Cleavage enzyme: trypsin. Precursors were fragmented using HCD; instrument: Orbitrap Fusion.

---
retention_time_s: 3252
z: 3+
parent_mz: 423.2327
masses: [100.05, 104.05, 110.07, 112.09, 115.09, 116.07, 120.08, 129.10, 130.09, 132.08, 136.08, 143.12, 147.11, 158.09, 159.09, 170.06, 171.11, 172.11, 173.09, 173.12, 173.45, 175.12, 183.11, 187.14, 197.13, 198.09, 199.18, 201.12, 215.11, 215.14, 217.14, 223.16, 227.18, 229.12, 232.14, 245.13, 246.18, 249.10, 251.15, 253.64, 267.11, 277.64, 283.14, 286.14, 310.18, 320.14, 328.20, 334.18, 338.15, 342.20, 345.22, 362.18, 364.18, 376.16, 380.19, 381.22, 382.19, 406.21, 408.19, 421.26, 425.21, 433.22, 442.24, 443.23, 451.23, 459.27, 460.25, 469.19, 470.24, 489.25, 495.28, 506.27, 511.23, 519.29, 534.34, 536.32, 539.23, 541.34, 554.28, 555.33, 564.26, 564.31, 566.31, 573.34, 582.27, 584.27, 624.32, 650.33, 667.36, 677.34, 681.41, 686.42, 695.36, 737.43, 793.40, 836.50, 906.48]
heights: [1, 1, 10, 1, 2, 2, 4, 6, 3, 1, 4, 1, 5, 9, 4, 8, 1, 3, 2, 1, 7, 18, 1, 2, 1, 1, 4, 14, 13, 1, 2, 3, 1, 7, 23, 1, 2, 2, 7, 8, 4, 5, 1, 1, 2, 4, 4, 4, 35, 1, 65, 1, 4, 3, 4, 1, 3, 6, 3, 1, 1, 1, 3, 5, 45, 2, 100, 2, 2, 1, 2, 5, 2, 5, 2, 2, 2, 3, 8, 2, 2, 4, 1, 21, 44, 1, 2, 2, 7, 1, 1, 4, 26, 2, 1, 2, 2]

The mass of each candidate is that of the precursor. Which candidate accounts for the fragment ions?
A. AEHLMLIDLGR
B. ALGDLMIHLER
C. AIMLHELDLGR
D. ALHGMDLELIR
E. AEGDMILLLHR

A, AEHLMLIDLGR. Tally of matched b and y ions: 11 for A, 1 for B, 8 for C, 1 for D and 1 for E.

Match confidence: very strong, 99%
Peak labels: 175.12 (y1), 232.14 (y2), 345.22 (y3), 173.12 (y3++), 460.25 (y4), 573.34 (y5), 686.42 (y6), 338.15 (b3), 451.23 (b4), 582.27 (b5), 695.36 (b6), 158.09 (y1-NH3), 215.11 (y2-NH3), 328.20 (y3-NH3), 442.24 (y4-H2O), 443.23 (y4-NH3), 555.33 (y5-H2O), 320.14 (b3-H2O), 433.22 (b4-H2O), 564.26 (b5-H2O), 677.34 (b6-H2O), 173.09 (a2), 554.28 (a5), 667.36 (a6), 143.12 (int. LG-CO), 171.11 (int. LG), 199.18 (int. LI-CO), 201.12 (int. ID-CO), 217.14 (int. LM-CO), 223.16 (int. HL-CO), 227.18 (int. LI), 229.12 (int. ID), 245.13 (int. LM), 249.10 (int. EH-H2O), 251.15 (int. HL), 267.11 (int. EH), 286.14 (int. DLG), 342.20 (int. LID), 362.18 (int. EHL-H2O), 380.19 (int. EHL), 382.19 (int. HLM), 495.28 (int. HLML), 511.23 (int. EHLM), 104.05 (Imm-M), 110.07 (Imm-H), 112.09 (Imm-R-NH3)